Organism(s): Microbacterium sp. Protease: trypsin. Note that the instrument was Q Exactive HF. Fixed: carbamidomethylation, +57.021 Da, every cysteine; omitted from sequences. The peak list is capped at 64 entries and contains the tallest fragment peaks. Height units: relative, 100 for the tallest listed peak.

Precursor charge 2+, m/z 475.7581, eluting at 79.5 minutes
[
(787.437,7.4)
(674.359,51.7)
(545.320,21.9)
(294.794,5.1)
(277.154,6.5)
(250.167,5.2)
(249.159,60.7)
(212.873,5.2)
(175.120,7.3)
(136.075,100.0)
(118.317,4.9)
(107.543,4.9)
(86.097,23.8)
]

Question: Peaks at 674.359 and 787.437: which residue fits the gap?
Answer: The gap comes to 113.078. The residue that fits is leucine or isoleucine (L/I), residue mass 113.084.

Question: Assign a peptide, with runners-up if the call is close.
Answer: YLEAWLR 0.85; YIEAWLR 0.10
The I/L forms fit the peaks equally well.

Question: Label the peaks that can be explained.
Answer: 86.097 -> Imm-L/I | 136.075 -> Imm-Y | 175.120 -> y1 | 249.159 -> a2 | 277.154 -> b2 | 545.320 -> y4 | 674.359 -> y5 | 787.437 -> y6

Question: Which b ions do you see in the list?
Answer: b2.